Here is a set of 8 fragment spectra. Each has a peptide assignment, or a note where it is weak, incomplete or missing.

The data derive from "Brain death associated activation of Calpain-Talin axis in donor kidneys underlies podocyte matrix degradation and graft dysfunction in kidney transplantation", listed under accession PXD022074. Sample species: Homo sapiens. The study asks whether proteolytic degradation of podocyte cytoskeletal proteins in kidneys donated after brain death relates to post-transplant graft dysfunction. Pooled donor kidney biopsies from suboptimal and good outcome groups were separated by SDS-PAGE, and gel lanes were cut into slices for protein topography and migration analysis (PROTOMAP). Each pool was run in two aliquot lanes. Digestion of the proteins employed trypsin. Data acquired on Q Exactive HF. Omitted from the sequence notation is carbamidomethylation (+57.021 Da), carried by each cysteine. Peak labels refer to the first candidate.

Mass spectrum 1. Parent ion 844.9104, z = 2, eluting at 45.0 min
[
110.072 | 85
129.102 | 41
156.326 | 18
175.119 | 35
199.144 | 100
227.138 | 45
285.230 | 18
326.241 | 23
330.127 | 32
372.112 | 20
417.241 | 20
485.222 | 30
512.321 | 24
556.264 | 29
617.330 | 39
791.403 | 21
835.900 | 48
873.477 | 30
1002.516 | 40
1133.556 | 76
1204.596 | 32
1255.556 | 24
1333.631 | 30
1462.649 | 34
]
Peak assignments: 175.119 y1 | 199.144 a2 | 227.138 b2 | 330.127 int(EEA) | 417.241 y3 | 485.222 b4 | 556.264 b5 | 617.330 y5 | 835.900 parent-H2O 2+ | 873.477 y7 | 1002.516 y8 | 1133.556 y9 | 1204.596 y10 | 1255.556 b11-NH3 | 1333.631 y11
Candidate: (ac)-ALEEAMEQKAELER - 0.80
Measured neutral mass: 1687.806 Da

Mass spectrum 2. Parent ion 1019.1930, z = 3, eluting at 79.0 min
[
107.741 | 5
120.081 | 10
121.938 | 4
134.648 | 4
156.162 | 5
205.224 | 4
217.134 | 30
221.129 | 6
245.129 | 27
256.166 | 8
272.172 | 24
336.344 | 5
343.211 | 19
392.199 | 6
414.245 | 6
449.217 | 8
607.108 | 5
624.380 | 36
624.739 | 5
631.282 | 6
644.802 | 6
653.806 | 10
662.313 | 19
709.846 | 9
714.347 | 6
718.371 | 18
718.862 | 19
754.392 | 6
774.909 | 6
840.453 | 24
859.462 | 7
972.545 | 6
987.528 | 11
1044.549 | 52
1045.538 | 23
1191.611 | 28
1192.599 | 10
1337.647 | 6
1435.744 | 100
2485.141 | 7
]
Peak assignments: 120.081 imm F | 217.134 int(PF-CO) | 245.129 int(PF) | 256.166 int(LAA) | 272.172 y2 | 343.211 y3 | 392.199 int(PFF) | 414.245 y4 | 449.217 int(PFFG) | 624.380 y6 | 653.806 b11-NH3 2+ | 662.313 b11 2+ | 709.846 b12-H2O 2+ | 718.371 y13 2+ | 718.862 b12 2+ | 754.392 b13 2+ | 774.909 y14 2+ | 840.453 y8 | 859.462 b15 2+ | 987.528 y9 | 1044.549 y10 | 1191.611 y11 | 1435.744 y13
Candidate: (carb)-QLDSYKNGFLNLALPFFGFSEPLAAPR - 0.45; QLDSYK(carb)NGFLNLALPFFGFSEPLAAPR - 0.05
Measured neutral mass: 3054.557 Da

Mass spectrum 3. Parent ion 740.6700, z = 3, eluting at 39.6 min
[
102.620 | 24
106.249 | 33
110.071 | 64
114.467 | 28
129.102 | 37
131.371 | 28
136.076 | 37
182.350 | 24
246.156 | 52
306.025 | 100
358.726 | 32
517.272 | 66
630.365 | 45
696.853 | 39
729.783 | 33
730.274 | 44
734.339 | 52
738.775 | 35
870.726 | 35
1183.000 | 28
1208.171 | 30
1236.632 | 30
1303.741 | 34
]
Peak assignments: 110.071 imm H | 136.076 imm Y | 246.156 y2 | 517.272 y5 | 630.365 y6 | 729.783 b12-H2O 2+ | 730.274 b12-NH3 2+ | 734.339 parent-H2O 3+ | 738.775 b12 2+
Candidate: QDDDQRSSHYDELLAAEAR via the M+1 peak - 0.60
Measured neutral mass: 2218.988 Da (M+1 peak)

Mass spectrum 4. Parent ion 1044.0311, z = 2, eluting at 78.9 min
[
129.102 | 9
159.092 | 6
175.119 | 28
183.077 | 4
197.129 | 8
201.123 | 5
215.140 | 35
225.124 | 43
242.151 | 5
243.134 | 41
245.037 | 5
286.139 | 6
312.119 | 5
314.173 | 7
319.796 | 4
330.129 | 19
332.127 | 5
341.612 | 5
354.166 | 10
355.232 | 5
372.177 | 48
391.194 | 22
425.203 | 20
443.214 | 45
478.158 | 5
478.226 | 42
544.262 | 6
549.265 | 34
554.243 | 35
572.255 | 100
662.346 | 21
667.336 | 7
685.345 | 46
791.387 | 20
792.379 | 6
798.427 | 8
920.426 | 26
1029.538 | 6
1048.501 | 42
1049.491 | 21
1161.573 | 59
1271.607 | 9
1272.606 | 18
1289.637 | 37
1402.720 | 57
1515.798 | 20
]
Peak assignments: 175.119 y1 | 215.140 a2 | 225.124 b2-H2O | 242.151 int(LQ) | 243.134 b2 | 312.119 int(EAE-H2O) | 314.173 int(LEA) | 330.129 int(EAE) | 354.166 b3-H2O | 355.232 int(ILQ) | 372.177 b3 | 391.194 y3 | 425.203 b4-H2O | 443.214 b4 | 478.226 y4 | 544.262 a5 | 549.265 y5 | 554.243 b5-H2O | 572.255 b5 | 662.346 y6 | 667.336 b6-H2O | 685.345 b6 | 791.387 y7 | 798.427 b7 | 920.426 y8 | 1048.501 y9 | 1161.573 y10 | 1271.607 y11-H2O | 1272.606 y11-NH3 | 1289.637 y11 | 1402.720 y12 | 1515.798 y13
Candidate: (ac)-SLEAEILQLQEELASSER - 0.85
Modified residues: acetylation on the N-terminus
Mass error: +2.2 ppm
From protein: Myosin-10 (MYH10, P35580)
Measured neutral mass: 2086.048 Da

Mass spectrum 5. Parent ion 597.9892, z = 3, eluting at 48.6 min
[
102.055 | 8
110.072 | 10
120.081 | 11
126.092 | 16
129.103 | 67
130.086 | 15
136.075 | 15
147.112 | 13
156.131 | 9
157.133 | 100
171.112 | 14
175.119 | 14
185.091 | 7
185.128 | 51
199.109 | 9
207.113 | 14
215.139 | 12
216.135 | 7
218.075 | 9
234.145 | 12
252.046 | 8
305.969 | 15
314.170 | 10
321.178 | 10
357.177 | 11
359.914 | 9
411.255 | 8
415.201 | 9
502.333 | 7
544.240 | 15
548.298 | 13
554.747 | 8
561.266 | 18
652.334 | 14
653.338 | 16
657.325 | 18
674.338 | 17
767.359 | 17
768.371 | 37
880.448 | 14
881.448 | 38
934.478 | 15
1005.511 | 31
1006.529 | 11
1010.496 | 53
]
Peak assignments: 102.055 imm E | 120.081 imm F | 129.103 y1-H2O | 130.086 y1-NH3 | 147.112 y1 | 171.112 b1 | 216.135 y2-H2O | 234.145 y2 | 314.170 int(LAE) | 321.178 y3 | 357.177 int(DQL) | 415.201 b3-H2O | 544.240 b4-NH3 | 548.298 y5 | 561.266 b4 | 657.325 b5-NH3 | 674.338 b5 | 934.478 y8 | 1005.511 y9
Candidate: (ac)-KFDQLLAEEKNISSK - 0.90
Modified residues: acetylation on the N-terminus
Mass error: +2.4 ppm
From protein: Myosin-11 (MYH11, P35749)
Measured neutral mass: 1790.946 Da

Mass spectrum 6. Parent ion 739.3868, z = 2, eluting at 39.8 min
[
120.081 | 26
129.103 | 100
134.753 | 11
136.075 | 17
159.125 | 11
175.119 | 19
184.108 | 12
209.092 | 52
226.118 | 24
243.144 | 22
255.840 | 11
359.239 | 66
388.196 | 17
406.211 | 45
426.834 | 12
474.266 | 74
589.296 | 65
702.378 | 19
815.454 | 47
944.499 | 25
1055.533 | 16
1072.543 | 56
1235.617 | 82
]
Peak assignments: 136.075 imm Y | 175.119 y1 | 226.118 b2-NH3 | 243.144 b2 | 359.239 y3 | 388.196 b3-H2O | 406.211 b3 | 474.266 y4 | 589.296 y5 | 702.378 y6 | 815.454 y7 | 944.499 y8 | 1055.533 y9-NH3 | 1072.543 y9 | 1235.617 y10
Candidate: NKYQELIN(deam)DIAR - 0.99
Modified residues: deamidation on N8
Mass error: +1.2 ppm
From protein: Ras GTPase-activating-like protein IQGAP1 (IQGAP1, P46940)
Measured neutral mass: 1476.759 Da

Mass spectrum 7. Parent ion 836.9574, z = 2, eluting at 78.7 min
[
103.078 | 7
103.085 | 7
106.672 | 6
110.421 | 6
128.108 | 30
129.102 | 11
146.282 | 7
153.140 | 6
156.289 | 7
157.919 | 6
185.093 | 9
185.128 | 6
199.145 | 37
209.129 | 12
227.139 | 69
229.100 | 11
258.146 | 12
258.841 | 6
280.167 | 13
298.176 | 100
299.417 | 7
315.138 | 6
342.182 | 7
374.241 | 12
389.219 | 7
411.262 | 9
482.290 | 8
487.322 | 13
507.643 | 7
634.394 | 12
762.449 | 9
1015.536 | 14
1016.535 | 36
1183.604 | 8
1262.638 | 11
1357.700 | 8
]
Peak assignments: 128.108 a1 | 129.102 y1-H2O | 185.128 int(AL) | 199.145 a2 | 209.129 b2-H2O | 227.139 b2 | 258.146 y2-NH3 | 280.167 b3-H2O | 298.176 b3 | 374.241 y3 | 389.219 int(QFL) | 411.262 b4 | 482.290 b5 | 487.322 y4 | 634.394 y5 | 762.449 y6 | 1262.638 y10
Candidate: (ac)-LAALADQWQFLVQK - 0.85
Modified residues: acetylation on the N-terminus
Mass error: +1.1 ppm
From protein: Spectrin alpha chain, non-erythrocytic 1 (SPTAN1, Q13813)
Measured neutral mass: 1671.900 Da

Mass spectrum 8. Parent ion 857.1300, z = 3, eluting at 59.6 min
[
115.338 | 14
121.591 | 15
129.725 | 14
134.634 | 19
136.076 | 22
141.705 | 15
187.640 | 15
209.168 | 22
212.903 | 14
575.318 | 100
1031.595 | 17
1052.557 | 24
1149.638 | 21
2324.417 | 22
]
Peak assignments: 136.076 imm Y | 575.318 y10 2+ | 1052.557 y9 | 1149.638 y10
Candidate: SINDLKNTSGLLYPPEAPELQIR via the M+1 peak - 0.55
Measured neutral mass: 2568.368 Da (M+1 peak)